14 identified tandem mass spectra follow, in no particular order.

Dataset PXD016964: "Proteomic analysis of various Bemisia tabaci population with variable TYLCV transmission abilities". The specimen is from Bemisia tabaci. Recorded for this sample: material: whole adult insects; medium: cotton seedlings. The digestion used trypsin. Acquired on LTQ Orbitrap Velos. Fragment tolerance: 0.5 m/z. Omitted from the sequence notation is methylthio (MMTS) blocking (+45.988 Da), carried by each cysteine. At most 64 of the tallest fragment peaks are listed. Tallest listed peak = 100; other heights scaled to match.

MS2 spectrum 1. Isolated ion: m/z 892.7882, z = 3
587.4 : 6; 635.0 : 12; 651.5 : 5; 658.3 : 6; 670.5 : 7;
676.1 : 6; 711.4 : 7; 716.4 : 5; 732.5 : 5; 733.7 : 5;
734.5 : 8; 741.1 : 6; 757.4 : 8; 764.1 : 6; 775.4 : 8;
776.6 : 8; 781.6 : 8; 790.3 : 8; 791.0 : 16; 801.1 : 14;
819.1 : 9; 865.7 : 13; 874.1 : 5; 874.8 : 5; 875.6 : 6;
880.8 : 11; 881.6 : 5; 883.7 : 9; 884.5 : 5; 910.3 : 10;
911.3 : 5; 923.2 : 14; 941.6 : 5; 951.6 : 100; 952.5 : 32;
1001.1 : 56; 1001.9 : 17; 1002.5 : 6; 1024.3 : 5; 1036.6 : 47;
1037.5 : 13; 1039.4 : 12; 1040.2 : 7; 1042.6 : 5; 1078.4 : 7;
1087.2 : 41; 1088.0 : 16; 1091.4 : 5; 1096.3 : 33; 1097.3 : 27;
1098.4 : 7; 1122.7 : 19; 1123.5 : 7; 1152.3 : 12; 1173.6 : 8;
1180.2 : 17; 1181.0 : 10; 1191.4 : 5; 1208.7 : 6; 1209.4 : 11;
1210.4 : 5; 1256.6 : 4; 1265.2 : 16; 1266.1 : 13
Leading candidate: FGLDATAVGDEGGFAPNILDNKEGLR
P(correct): 0.90
What each peak is: 635.0 is y11(2+) or y18(3+); 658.3 is b7-H2O; 716.4 is y6; 757.4 is b8-H2O; 775.4 is b8; 801.1 is y15(2+); 865.7 is y16(2+); 923.2 is y17(2+); 951.6 is y18(2+); 1001.1 is y19(2+); 1036.6 is y20(2+); 1087.2 is y21(2+); 1122.7 is y22(2+); 1180.2 is y23(2+); 1265.2 is y25(2+)

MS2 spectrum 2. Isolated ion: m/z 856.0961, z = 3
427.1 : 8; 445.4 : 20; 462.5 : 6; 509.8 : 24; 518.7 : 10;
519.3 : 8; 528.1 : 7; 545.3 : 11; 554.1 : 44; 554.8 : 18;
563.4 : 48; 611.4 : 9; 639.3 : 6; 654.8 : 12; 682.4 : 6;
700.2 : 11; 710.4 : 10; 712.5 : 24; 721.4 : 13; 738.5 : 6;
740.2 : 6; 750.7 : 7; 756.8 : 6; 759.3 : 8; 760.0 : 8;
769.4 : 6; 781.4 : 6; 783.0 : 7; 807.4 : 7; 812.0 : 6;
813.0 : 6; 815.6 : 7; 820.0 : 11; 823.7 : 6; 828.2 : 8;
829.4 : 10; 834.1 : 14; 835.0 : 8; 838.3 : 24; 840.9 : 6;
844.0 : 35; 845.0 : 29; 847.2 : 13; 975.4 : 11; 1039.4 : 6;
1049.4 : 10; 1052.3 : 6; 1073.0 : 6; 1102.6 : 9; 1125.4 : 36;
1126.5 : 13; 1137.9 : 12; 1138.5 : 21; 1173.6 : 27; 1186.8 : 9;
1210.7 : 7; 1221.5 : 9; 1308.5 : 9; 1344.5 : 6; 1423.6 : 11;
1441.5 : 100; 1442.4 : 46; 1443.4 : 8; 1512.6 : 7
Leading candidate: RPAAATAAAATTAPPPTPTTANTTAASD
P(correct): 0.90
What each peak is: 427.1 is b10(2+); 563.4 is b13(2+); 639.3 is b7; 682.4 is a8; 700.2 is b16-H2O(2+); 710.4 is b8; 759.3 is b17(2+); 781.4 is b9; 1049.4 is y11; 1052.3 is b23(2+); 1102.6 is b24(2+); 1125.4 is b13; 1126.5 is b13 isotope; 1138.5 is b25(2+); 1173.6 is b26(2+); 1344.5 is y14; 1441.5 is y15; 1442.4 is y15 isotope; 1512.6 is y16

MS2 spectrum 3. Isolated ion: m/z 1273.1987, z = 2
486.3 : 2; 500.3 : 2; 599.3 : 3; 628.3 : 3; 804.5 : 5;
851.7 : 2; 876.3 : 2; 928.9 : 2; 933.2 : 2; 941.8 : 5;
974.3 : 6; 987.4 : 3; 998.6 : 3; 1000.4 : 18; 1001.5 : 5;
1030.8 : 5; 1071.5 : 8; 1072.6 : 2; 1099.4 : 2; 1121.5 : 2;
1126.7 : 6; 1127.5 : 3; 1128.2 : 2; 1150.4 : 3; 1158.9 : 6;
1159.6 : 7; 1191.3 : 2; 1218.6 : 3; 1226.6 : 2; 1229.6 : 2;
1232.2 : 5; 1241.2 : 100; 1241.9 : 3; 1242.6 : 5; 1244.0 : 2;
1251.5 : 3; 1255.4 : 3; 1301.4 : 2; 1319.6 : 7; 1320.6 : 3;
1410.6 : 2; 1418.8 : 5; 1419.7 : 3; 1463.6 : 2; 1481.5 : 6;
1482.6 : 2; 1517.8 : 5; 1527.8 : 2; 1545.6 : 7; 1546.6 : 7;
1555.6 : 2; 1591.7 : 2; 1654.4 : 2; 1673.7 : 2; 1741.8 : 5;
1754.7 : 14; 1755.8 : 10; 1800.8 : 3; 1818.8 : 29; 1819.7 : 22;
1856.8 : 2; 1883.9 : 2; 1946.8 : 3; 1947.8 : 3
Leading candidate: VETGVIKPGM[+15.9949]VVTFAPVNLTTEVK
P(correct): 0.98
What each peak is: 599.3 is b6; 1000.4 is y9; 1001.5 is y9 isotope; 1071.5 is y10; 1072.6 is y10 isotope; 1127.5 is b11; 1158.9 is y22(2+); 1218.6 is y11; 1226.6 is b12; 1319.6 is y12; 1320.6 is y12 isotope; 1418.8 is y13; 1419.7 is y13 isotope; 1545.6 is b15; 1546.6 is b15 isotope; 1741.8 is b17; 1800.8 is y17-H2O; 1818.8 is y17; 1819.7 is y17 isotope

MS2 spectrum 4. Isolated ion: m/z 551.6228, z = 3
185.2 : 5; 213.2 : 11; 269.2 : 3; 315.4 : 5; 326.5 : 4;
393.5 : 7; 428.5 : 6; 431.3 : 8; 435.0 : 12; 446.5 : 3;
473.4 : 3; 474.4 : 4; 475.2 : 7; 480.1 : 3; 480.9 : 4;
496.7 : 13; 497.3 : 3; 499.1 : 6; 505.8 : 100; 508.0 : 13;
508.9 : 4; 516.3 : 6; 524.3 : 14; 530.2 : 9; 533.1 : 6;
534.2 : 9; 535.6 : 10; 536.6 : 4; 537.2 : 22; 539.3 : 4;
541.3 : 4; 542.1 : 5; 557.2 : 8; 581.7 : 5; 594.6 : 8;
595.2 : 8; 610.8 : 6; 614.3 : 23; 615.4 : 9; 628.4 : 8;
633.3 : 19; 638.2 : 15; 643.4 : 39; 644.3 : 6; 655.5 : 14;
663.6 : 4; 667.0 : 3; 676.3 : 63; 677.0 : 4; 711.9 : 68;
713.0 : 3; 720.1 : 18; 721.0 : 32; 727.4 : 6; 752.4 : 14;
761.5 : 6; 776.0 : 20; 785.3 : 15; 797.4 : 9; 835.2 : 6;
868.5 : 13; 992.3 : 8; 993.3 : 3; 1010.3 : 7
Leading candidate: IVLFAVPGAFTPGCSK
P(correct): 0.99
What each peak is: 185.2 is a2; 213.2 is b2; 269.2 is y5(2+); 435.0 is b9(2+); 473.4 is b4; 496.7 is y10-H2O(2+); 505.8 is y10(2+); 516.3 is a5; 537.2 is y5; 638.2 is y6; 643.4 is b6; 644.3 is b6 isotope; 655.5 is y13-H2O(2+); 711.9 is y14-H2O(2+); 721.0 is y14(2+); 785.3 is y7; 797.4 is b8; 868.5 is b9; 1010.3 is y10

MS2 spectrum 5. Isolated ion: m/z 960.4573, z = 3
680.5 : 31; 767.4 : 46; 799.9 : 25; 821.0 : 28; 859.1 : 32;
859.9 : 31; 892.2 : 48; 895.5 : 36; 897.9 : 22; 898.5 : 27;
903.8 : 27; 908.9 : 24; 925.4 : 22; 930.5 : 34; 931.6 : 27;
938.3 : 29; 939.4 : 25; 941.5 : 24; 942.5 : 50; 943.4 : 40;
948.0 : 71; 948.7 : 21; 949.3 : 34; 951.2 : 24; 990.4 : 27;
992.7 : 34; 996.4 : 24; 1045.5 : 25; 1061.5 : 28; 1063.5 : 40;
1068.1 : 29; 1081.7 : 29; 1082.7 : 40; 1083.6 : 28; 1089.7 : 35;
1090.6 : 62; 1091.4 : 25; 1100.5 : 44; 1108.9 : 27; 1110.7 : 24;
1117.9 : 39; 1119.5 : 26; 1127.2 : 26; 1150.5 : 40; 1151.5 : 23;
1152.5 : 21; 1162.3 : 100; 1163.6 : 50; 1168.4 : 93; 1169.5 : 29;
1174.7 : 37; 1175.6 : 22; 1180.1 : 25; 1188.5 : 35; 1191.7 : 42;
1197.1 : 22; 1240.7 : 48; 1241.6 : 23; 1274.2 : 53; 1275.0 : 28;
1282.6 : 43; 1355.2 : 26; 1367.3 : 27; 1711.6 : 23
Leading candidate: GILGYTEDDVVSSDFIGDTQSSIFDAK
P(correct): 0.90
What each peak is: 680.5 is y6; 767.4 is y7; 799.9 is b15(2+); 895.5 is y8; 908.9 is y17(2+); 942.5 is b18(2+); 992.7 is b19(2+); 996.4 is y9; 1045.5 is b10-H2O; 1063.5 is b10; 1100.5 is b21(2+); 1168.4 is y11; 1169.5 is y11 isotope; 1188.5 is y22(2+); 1191.7 is b23-H2O(2+); 1274.2 is b24(2+); 1355.2 is y25(2+); 1367.3 is b26(2+); 1711.6 is b16

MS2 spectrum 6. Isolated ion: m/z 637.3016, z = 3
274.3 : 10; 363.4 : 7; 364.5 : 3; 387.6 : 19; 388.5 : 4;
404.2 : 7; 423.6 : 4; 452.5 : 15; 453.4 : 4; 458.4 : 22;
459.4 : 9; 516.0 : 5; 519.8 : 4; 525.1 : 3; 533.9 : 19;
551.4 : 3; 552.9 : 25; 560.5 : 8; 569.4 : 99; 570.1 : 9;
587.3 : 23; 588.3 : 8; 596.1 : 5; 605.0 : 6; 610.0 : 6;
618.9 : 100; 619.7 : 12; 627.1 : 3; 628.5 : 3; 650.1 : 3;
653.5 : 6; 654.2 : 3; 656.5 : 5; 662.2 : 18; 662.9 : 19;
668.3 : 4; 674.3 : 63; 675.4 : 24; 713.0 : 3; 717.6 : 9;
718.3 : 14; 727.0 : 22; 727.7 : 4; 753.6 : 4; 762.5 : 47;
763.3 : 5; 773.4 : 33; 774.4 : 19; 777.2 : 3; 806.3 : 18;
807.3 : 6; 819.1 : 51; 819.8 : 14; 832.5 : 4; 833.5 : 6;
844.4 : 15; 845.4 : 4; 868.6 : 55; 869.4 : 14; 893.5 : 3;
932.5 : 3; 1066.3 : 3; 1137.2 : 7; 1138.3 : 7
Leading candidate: RPSSNCDPYAVSEAIVR
P(correct): 0.99
What each peak is: 274.3 is y2; 452.5 is b8(2+); 458.4 is y4; 459.4 is y4 isotope; 533.9 is b9(2+); 552.9 is y10(2+); 569.4 is b10(2+); 587.3 is y5; 588.3 is y5 isotope; 618.9 is b11(2+); 662.2 is b12(2+); 674.3 is y6; 675.4 is y6 isotope; 727.0 is b13(2+); 762.5 is b14(2+); 773.4 is y7; 774.4 is y7 isotope; 806.3 is b7; 807.3 is b7 isotope; 819.1 is b15(2+); 844.4 is y8; 845.4 is y8 isotope; 868.6 is b16(2+); 1066.3 is b9

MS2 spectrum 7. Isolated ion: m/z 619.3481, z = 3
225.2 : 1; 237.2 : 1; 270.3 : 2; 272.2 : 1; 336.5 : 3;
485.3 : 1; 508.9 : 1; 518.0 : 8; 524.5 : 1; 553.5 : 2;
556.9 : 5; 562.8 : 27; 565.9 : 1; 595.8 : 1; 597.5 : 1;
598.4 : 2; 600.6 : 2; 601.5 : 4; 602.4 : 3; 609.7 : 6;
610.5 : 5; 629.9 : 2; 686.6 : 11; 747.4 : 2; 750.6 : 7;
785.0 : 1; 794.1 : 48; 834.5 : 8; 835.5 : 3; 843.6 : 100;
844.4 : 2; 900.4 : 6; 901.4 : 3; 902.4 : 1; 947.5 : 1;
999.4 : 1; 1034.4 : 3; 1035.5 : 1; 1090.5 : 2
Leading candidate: AVVSQIQVDTQGQNLKK
P(correct): 0.90
What each peak is: 562.8 is y15(3+); 629.9 is y11(2+); 686.6 is y12(2+); 750.6 is y13(2+); 794.1 is y14(2+); 834.5 is y15-H2O(2+); 843.6 is y15(2+)

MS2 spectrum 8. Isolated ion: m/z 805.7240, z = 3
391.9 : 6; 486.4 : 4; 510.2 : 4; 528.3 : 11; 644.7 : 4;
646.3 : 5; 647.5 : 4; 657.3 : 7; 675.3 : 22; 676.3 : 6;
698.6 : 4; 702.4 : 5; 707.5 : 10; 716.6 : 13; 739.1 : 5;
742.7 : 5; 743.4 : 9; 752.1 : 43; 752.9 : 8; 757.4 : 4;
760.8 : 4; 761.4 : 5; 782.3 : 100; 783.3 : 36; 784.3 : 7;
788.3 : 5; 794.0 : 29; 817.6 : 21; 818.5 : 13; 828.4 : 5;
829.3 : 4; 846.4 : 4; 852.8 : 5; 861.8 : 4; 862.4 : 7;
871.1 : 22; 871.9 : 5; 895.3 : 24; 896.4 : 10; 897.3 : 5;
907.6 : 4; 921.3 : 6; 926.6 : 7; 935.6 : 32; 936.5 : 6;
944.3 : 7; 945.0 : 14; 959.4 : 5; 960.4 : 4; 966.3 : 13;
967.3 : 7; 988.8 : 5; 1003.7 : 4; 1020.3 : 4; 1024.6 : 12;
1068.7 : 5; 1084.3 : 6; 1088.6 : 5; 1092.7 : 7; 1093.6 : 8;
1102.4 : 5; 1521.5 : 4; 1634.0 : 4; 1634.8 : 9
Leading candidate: VLDSLFPCVLGGTTAIPGAFGCGK
P(correct): 0.90
What each peak is: 510.2 is b5-H2O; 528.3 is b5; 657.3 is b6-H2O; 675.3 is b6; 676.3 is b6 isotope; 698.6 is y15(2+); 716.6 is b14-H2O(2+); 752.1 is b15-H2O(2+); 760.8 is b15(2+); 782.3 is y8; 783.3 is y8 isotope; 817.6 is b16(2+); 871.1 is y18(2+); 895.3 is y9; 896.4 is y9 isotope; 921.3 is b8; 935.6 is y19-H2O(2+); 944.3 is y19(2+); 966.3 is y10; 967.3 is y10 isotope; 1003.7 is b20(2+); 1020.3 is b9

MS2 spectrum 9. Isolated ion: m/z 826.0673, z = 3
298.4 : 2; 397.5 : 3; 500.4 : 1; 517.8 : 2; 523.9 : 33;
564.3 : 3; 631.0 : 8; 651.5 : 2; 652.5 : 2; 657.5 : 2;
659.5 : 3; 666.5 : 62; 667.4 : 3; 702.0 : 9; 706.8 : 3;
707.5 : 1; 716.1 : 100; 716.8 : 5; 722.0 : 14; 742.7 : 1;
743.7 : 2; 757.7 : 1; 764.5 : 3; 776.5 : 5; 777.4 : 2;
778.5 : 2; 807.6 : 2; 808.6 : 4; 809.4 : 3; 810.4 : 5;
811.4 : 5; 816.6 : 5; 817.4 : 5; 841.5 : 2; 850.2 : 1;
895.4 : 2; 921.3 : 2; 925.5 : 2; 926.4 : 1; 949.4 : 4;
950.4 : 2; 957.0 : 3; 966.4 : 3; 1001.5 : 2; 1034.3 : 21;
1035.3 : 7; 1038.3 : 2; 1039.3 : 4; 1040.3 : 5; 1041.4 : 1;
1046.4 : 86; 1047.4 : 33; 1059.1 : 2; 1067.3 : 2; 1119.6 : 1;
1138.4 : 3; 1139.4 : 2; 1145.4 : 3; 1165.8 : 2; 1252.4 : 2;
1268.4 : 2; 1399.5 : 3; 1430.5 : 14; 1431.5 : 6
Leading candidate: SVEMHHEALPEAVPGDNVGFNVK
P(correct): 0.99
What each peak is: 523.9 is y10(2+); 631.0 is b11(2+); 666.5 is b12(2+); 716.1 is b13(2+); 722.0 is y14(2+); 764.5 is b14(2+); 778.5 is y15(2+); 921.3 is b8; 949.4 is y9; 950.4 is y9 isotope; 957.0 is b18(2+); 1034.3 is b9; 1035.3 is b9 isotope; 1046.4 is y10; 1047.4 is y10 isotope; 1059.1 is b20(2+); 1430.5 is b13; 1431.5 is b13 isotope

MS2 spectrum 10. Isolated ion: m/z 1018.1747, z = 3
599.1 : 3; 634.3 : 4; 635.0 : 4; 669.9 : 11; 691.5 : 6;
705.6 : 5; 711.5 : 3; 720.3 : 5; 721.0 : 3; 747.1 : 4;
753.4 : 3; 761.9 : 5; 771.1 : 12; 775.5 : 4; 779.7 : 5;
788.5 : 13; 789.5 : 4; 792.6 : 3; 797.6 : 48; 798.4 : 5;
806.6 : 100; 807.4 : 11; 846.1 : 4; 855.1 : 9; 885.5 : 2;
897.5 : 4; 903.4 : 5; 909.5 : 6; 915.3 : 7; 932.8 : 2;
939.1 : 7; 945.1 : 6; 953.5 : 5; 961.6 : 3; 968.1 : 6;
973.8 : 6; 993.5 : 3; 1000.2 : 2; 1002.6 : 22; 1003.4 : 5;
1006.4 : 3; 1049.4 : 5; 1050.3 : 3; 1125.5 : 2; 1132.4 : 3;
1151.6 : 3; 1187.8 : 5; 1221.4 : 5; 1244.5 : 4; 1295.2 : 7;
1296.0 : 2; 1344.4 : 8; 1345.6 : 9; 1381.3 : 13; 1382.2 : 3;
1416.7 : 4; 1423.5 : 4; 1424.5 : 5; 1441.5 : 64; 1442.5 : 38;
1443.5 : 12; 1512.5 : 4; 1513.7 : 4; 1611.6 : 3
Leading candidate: TEQKRPAAATAAAATTAPPPTPTTANTTAASD
P(correct): 0.99
What each peak is: 669.9 is b14(2+); 771.1 is b16(2+); 797.6 is b17-H2O(2+); 806.6 is b17(2+); 855.1 is b18(2+); 903.4 is b19(2+); 953.5 is b9; 1002.6 is b21(2+); 1049.4 is y11; 1050.3 is y11 isotope; 1125.5 is b11; 1132.4 is y12-H2O; 1244.5 is b26(2+); 1295.2 is b27(2+); 1344.4 is y14; 1345.6 is b28(2+); 1381.3 is b29(2+); 1416.7 is b30(2+); 1441.5 is y15; 1442.5 is y15 isotope; 1512.5 is y16; 1513.7 is y16 isotope

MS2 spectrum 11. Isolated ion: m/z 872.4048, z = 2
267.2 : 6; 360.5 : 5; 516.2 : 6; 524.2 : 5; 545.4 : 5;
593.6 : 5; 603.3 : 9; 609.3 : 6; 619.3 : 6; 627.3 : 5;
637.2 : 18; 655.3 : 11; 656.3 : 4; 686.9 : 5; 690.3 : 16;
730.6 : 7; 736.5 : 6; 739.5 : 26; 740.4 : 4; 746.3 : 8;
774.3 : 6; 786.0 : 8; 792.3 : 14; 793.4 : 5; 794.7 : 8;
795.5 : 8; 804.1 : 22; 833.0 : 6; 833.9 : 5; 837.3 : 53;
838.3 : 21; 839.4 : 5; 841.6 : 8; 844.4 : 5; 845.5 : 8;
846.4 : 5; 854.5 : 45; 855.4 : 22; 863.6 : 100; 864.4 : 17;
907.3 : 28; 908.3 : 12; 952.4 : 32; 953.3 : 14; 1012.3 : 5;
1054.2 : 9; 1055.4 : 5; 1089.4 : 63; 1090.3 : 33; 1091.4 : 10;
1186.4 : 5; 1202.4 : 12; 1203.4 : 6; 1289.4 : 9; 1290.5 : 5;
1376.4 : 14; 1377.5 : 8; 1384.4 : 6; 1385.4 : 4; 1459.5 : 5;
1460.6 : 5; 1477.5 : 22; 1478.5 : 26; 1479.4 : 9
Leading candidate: HETSSIHDFSSGVANR
P(correct): 0.99
What each peak is: 267.2 is b2; 516.2 is y5; 524.2 is b5-H2O; 545.4 is y10(2+); 603.3 is y6; 627.3 is a6; 637.2 is b6-H2O; 655.3 is b6; 656.3 is b6 isotope; 690.3 is y7; 739.5 is y14(2+); 774.3 is b7-H2O; 792.3 is b7; 793.4 is b7 isotope; 804.1 is y15(2+); 837.3 is y8; 838.3 is y8 isotope; 863.6 is precursor-H2O(2+); 907.3 is b8; 908.3 is b8 isotope; 952.4 is y9; 953.3 is y9 isotope; 1054.2 is b9; 1055.4 is b9 isotope; 1089.4 is y10; 1090.3 is y10 isotope; 1202.4 is y11; 1203.4 is y11 isotope; 1289.4 is y12; 1290.5 is y12 isotope; 1376.4 is y13; 1377.5 is y13 isotope; 1384.4 is b13; 1385.4 is b13 isotope; 1459.5 is y14-H2O; 1477.5 is y14

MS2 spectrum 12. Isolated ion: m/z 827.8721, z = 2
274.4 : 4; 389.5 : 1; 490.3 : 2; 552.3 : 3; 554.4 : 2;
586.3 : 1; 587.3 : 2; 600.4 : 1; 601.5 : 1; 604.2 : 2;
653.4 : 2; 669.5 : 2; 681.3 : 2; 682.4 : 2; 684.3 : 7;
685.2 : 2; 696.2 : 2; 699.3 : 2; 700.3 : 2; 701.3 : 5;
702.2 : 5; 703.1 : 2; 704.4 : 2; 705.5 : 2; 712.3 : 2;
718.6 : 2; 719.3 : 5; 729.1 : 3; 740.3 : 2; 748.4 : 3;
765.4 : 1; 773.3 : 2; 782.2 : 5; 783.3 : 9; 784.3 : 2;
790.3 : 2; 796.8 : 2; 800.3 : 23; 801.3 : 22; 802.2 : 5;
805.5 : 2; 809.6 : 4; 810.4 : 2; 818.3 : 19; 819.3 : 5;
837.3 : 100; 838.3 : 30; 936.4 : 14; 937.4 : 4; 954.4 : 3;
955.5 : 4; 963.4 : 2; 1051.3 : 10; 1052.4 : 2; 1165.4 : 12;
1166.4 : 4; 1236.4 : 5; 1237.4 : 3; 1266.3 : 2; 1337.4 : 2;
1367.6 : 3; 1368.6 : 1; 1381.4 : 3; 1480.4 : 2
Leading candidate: MDATANDVPSTYDVR
P(correct): 0.99
What each peak is: 490.3 is b5; 552.3 is y4; 604.2 is b6; 701.3 is b7-H2O; 702.2 is b7-NH3; 703.1 is b7-NH3 isotope; 719.3 is b7; 800.3 is b8-H2O; 818.3 is b8; 837.3 is y7; 838.3 is y7 isotope; 936.4 is y8; 937.4 is y8 isotope; 1051.3 is y9; 1052.4 is y9 isotope; 1165.4 is y10; 1166.4 is y10 isotope; 1236.4 is y11; 1237.4 is y11 isotope; 1381.4 is b13

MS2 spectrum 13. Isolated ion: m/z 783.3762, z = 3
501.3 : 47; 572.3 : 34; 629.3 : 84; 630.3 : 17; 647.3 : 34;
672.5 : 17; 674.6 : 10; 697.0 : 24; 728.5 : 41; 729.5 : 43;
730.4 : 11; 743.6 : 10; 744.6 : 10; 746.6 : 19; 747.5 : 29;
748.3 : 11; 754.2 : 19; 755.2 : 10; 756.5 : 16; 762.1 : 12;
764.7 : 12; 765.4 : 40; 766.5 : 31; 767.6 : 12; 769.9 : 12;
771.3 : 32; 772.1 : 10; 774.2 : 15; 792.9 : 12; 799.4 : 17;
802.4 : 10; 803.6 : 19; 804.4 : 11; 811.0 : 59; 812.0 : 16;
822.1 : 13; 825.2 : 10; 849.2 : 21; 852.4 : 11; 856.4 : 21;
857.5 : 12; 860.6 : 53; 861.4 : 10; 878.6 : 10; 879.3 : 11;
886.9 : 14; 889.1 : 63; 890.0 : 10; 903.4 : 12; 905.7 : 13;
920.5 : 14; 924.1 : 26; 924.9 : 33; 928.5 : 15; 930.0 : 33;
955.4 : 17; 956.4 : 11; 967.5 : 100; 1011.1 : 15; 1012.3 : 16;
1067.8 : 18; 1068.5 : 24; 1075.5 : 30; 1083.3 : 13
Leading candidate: TCSSIINPPQSCILAVGAPQTR
P(correct): 0.90
What each peak is: 501.3 is y4; 572.3 is y5; 629.3 is y6; 630.3 is y6 isotope; 728.5 is y7; 765.4 is b7; 799.4 is y8; 811.0 is b15(2+); 860.6 is b16(2+); 889.1 is b17(2+)

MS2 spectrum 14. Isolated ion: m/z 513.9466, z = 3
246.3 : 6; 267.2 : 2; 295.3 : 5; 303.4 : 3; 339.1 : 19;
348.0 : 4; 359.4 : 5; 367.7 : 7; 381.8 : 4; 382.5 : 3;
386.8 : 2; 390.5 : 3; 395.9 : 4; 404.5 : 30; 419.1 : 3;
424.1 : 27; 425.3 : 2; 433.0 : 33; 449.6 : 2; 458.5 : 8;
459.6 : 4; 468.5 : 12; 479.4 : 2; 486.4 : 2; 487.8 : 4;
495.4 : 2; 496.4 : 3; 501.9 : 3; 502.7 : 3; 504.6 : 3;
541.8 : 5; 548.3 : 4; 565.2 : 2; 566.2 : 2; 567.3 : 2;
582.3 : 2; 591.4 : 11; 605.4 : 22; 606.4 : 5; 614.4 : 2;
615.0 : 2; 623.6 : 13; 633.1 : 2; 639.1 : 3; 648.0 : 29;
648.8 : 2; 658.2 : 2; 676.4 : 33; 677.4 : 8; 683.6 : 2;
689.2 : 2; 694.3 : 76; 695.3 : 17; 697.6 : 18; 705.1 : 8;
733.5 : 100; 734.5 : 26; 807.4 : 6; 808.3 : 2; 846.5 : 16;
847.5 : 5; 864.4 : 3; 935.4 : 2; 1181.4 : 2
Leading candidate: MYSPSQIGAFVLVK
P(correct): 0.99
What each peak is: 246.3 is y2; 303.4 is y5(2+); 339.1 is y6(2+); 359.4 is y3; 404.5 is b7(2+); 424.1 is y8(2+) or b8-H2O(2+); 433.0 is b8(2+); 468.5 is b9(2+); 487.8 is y9(2+); 541.8 is b10(2+); 548.3 is b5-H2O; 582.3 is b11-H2O(2+); 591.4 is b11(2+); 605.4 is y5; 606.4 is y5 isotope; 614.4 is y12-H2O(2+); 623.6 is y12(2+); 648.0 is b12(2+); 676.4 is y6; 677.4 is y6 isotope; 694.3 is b6; 695.3 is b6 isotope; 697.6 is b13(2+); 705.1 is y13(2+); 733.5 is y7; 734.5 is y7 isotope; 807.4 is b7; 808.3 is b7 isotope; 846.5 is y8; 847.5 is y8 isotope; 864.4 is b8; 935.4 is b9